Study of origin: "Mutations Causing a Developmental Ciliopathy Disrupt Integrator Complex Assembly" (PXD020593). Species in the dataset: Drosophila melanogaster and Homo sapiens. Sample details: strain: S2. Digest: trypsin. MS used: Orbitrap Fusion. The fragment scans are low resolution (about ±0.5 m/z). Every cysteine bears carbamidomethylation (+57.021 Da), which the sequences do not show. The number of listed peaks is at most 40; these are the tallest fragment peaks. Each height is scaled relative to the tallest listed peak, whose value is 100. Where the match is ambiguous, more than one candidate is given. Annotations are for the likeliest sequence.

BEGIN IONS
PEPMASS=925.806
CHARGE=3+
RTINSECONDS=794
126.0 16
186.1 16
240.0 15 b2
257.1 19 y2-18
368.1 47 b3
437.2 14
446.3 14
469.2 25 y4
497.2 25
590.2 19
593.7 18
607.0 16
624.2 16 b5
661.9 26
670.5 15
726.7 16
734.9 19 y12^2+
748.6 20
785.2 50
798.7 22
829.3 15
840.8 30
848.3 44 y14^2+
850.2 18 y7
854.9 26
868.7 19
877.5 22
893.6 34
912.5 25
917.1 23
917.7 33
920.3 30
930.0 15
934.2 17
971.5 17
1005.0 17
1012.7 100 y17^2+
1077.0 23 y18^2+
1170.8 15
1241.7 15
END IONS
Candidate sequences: {"[Gln->pyro-Glu]-QQQQQQSQLQVQHPQQPQRPPQK": 0.90}
PTMs: cyclisation to pyroglutamate on the N-terminus
Chemical formula: C117H187N41O38
Backbone bonds with an ion: 8 of 22
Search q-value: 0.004
Source protein: Nuclear receptor coactivator 6, isoform F (Ncoa6, A8DYV5)
Protein's organism: Drosophila melanogaster